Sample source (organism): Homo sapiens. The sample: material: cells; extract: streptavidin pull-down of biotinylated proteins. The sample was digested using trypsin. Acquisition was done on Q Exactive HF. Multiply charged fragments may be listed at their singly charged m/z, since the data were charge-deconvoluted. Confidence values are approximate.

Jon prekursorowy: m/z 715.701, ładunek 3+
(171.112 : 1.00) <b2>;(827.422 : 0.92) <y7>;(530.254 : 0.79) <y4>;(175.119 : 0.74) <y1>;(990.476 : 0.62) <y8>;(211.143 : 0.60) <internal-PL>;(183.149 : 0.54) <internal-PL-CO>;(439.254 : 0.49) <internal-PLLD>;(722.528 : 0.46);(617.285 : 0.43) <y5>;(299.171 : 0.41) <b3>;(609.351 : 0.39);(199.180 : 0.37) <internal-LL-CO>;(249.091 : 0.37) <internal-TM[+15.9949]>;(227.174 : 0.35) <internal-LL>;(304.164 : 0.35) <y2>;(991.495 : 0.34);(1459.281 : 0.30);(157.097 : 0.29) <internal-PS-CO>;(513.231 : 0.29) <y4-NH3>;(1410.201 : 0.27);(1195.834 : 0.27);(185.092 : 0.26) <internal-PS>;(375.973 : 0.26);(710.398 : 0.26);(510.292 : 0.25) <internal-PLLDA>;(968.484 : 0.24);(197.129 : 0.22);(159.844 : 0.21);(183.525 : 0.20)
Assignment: GIQPLLDAVTM[+15.9949]YLPSPEER
Probability correct: 0.90
Also possible: -
Calculated mass: 2144.0824 Da
Intensity explained: 73%
Bonds covered: 8 of 18
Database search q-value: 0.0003
Source protein: Ribosome-releasing factor 2, mitochondrial (GFM2, Q969S9)
Protein positions: 337-355
Organism: Homo sapiens
Precursor neutral mass: 2144.081 Da